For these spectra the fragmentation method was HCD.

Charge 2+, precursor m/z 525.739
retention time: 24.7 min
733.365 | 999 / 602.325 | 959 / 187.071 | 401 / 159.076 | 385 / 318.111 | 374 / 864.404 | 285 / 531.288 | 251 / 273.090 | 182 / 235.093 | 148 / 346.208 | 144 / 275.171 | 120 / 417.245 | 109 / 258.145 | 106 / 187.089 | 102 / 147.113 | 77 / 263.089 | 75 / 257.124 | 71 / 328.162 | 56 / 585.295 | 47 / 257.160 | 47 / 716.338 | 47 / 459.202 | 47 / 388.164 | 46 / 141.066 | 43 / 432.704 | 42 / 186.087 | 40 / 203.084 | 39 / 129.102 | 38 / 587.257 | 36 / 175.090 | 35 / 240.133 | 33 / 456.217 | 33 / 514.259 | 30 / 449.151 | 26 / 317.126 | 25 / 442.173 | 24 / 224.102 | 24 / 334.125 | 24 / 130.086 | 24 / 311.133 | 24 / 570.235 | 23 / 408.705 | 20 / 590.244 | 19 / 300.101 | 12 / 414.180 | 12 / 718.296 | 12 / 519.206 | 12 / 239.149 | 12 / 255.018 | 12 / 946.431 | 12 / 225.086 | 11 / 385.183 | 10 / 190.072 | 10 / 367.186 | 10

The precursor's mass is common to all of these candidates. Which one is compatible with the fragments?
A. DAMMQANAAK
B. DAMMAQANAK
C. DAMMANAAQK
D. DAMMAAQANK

Answer: C
Matched b and y ions: 9 for A, 10 for B, 13 for C and 10 for D.

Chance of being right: 99%
Peaks accounted for: 129.10 [y1-18], 130.09 [y1-17], 147.11 [y1], 159.08 [a2], 175.09 [AM-28 internal], 186.09 [AN internal], 187.07 [b2], 203.08 [AM internal], 235.09 [MM-28 internal], 257.12 [ANA internal], 257.16 [y2-18], 258.15 [y2-17], 263.09 [MM internal], 275.17 [y2], 300.10 [b3-18], 317.13 [MAN internal], 318.11 [b3], 328.16 [ANAA internal], 334.13 [AMM internal], 346.21 [y3], 367.19 [y7^2], 385.18 [NAAQ internal], 388.16 [MANA internal], 417.25 [y4], 432.70 [y8^2], 449.15 [b4], 514.26 [y5-17], 531.29 [y5], 585.30 [y6-17], 602.33 [y6], 716.34 [y7-17], 733.37 [y7], 864.40 [y8]